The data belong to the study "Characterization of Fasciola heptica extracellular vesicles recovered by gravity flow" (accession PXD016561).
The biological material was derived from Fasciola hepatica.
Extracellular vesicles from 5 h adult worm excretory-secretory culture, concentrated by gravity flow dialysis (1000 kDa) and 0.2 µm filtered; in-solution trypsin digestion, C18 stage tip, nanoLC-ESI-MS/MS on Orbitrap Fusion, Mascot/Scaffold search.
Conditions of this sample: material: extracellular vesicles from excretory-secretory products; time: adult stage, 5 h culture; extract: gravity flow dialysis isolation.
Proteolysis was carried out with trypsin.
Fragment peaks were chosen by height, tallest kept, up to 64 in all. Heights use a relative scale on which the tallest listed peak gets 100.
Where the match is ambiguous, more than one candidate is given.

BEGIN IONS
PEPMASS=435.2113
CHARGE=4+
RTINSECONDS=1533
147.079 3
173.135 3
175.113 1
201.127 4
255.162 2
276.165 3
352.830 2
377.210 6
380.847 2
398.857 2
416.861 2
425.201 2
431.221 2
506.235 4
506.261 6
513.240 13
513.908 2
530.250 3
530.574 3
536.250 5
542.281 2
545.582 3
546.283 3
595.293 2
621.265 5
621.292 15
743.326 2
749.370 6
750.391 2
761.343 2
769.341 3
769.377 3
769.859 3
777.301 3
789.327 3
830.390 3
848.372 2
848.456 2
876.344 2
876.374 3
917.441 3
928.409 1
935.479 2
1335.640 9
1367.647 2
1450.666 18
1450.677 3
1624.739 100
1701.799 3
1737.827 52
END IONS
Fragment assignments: {"y2": 276.165, "y3": 377.210, "y4": 506.261, "y5": 621.292, "y6": 749.370, "y7": 848.456, "y8": 935.479, "y9 2+": 546.283, "y11": 1335.640, "y12": 1450.677, "y13 3+": 513.240, "y14": 1624.739, "b2": 201.127, "y10-NH3 2+": 595.293, "p": 1737.827}
Best hit: ISSDEDRSVKDETTR
Est. probability: 99%
Modifications: none; Chemical formula: C68H116N22O31; Theoretical neutral mass: 1736.8177 Da; Matched intensity: 68%; Backbone bonds with an ion: 12 of 14; Protein match: Solute carrier family 12 member 9 (D915_006374, A0A4E0R7B2); Stretches of unproven order: E5-D6, T14-R15